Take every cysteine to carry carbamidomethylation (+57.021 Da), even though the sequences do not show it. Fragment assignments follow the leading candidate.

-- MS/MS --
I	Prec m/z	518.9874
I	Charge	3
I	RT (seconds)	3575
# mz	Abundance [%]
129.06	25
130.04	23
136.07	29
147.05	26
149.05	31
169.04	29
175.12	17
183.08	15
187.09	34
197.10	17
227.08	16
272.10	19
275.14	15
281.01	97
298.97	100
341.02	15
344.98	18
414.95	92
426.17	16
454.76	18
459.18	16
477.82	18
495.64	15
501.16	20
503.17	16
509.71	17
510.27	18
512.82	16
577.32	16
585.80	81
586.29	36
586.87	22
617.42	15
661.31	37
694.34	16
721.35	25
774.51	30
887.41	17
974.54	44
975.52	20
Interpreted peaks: 129.06 [y1-H2O]; 147.05 [y1]; 187.09 [a2]; 197.10 [b2-H2O]; 272.10 [b3]; 275.14 [y2]; 459.18 [y4]; 585.80 [y11 2+]; 661.31 [y6]; 721.35 [y14 2+]; 774.51 [y7]; 887.41 [y8]; 974.54 [y9]; 975.52 [y9 isotope]
Suggested sequence: ITGLPVSIISDAIKK (99%)
Modifications: none
Chemical formula: C71H127N17O21
Monoisotopic mass: 1553.9392 Da
Backbone bonds with an ion: 10 of 14
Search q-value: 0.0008
Neutral mass: 1553.940 Da
Order not fixed by the main ion series: T2-G3, P5-V6, S10-D11, A12-I13

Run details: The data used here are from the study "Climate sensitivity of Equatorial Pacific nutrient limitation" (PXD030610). Sample conditions: organism: marine plankton community; material: filtered near-surface seawater particles. Proteins were cut into peptides with trypsin. The instrument in this experiment was Orbitrap Fusion. Fragment masses are of low resolution, good to about 0.5 m/z.